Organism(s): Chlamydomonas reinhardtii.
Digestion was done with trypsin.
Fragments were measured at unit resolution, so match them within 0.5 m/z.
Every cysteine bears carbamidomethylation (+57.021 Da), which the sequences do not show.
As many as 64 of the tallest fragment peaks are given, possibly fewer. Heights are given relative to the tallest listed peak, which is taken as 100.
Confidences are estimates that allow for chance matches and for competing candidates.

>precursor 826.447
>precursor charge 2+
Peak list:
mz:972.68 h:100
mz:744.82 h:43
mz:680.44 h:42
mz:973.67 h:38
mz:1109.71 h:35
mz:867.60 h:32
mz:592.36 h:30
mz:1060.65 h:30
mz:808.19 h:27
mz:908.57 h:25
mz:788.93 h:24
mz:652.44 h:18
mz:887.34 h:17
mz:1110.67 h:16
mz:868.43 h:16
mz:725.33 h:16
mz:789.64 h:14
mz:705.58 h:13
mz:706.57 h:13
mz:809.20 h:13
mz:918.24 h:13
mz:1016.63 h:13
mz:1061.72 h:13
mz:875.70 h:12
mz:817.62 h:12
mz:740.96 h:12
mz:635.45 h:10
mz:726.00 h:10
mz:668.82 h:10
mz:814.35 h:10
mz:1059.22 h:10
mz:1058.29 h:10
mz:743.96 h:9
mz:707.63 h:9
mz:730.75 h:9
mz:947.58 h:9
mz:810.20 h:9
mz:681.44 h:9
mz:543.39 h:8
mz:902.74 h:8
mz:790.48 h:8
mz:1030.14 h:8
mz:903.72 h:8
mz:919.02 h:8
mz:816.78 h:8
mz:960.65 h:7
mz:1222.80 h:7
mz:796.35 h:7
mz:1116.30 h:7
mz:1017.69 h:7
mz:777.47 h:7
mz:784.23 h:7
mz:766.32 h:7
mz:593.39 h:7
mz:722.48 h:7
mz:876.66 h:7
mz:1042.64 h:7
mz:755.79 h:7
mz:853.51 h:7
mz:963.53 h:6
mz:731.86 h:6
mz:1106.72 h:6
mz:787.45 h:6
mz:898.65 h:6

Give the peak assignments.
543.39 (b5); 592.36 (y6); 593.39 (y6 isotope); 652.44 (a6); 680.44 (b6); 681.44 (b6 isotope); 705.58 (y7); 777.47 (b7); 817.62 (p-H2O²⁺); 875.70 (y9); 876.66 (y9 isotope); 947.58 (b9); 972.68 (y10); 973.67 (y10 isotope); 1042.64 (b10-H2O); 1060.65 (b10); 1061.72 (b10 isotope); 1109.71 (y11); 1110.67 (y11 isotope); 1222.80 (y12)

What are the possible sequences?
1. AMLNIHPGLLPSFGGK - almost certain